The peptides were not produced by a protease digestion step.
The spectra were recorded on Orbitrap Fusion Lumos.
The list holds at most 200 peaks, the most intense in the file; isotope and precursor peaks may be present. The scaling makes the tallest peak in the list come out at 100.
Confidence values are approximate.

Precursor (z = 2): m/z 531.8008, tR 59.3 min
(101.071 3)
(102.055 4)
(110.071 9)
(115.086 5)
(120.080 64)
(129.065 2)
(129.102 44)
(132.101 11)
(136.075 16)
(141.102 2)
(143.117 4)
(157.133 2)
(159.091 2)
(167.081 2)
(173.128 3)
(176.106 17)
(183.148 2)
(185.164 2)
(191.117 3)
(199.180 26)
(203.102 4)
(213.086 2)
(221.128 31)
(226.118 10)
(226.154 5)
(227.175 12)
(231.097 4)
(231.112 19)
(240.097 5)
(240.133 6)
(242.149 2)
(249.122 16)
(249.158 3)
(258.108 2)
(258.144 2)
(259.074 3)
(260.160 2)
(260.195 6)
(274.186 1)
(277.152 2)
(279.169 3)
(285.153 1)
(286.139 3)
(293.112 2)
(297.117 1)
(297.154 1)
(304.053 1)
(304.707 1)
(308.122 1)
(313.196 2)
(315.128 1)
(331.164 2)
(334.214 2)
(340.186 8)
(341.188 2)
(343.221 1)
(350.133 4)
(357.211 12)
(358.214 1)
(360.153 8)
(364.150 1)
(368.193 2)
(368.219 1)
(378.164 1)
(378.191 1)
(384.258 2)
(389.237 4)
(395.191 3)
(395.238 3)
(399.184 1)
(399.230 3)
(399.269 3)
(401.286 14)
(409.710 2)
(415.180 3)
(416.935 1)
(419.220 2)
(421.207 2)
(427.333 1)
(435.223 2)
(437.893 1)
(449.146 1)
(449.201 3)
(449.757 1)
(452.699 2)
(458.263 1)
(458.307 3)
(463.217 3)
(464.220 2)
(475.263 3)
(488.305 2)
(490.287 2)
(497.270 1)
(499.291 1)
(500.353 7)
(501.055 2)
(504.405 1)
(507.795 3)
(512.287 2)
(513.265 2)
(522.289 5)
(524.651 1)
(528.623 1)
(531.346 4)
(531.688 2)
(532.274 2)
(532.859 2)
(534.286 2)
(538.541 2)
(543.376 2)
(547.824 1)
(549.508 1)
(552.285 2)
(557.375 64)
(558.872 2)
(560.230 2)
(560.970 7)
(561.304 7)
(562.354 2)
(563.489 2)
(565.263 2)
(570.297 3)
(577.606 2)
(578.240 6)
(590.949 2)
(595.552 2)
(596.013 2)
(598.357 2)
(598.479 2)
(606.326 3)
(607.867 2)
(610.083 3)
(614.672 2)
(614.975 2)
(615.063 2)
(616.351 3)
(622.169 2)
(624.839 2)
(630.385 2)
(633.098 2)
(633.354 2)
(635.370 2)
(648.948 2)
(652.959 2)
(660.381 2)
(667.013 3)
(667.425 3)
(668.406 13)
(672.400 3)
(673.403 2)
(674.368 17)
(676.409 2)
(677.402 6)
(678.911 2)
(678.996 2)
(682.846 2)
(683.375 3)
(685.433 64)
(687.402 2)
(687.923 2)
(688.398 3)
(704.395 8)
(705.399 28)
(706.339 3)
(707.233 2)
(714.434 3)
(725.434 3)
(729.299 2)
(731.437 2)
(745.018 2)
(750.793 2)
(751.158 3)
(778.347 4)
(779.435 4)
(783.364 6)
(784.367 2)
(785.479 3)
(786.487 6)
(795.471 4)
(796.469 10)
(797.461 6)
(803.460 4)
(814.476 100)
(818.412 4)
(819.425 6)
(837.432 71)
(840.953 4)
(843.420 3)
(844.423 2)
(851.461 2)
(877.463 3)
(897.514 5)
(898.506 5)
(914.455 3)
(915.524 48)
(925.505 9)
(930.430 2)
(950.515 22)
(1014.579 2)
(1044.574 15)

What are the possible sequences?
1. FTEQGVRLL 99%

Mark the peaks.
132.101,y1
401.286,y3
500.353,y4
557.375,y5
685.433,y6
343.221,y6²⁺
814.476,y7
915.524,y8
458.263,y8²⁺
249.122,b2
378.164,b3
818.412,b7
409.710,b7²⁺
227.175,y2-H2O
384.258,y3-NH3
668.406,y6-NH3
796.469,y7-H2O
399.230,y7-NH3²⁺
897.514,y8-H2O
231.112,b2-H2O
360.153,b3-H2O
221.128,a2
203.102,int TE-CO
213.086,int TE-H2O
231.097,int TE
240.097,int EQ-H2O
258.108,int EQ
285.153,int QGV
297.117,int EQG-H2O
313.196,int GVR
315.128,int EQG
101.071,imm. Q
102.055,imm. E
120.080,imm. F

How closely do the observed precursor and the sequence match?
The m/z should be 531.8007 in theory, so the error is +0.1 ppm.

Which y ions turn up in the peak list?
y1, y3, y4, y5, y6, y7 and y8.

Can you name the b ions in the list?
b2, b3 and b7.

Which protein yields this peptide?
Cytochrome b5 reductase 4 (CYB5R4, Q7L1T6, Homo sapiens), residues 498 to 506.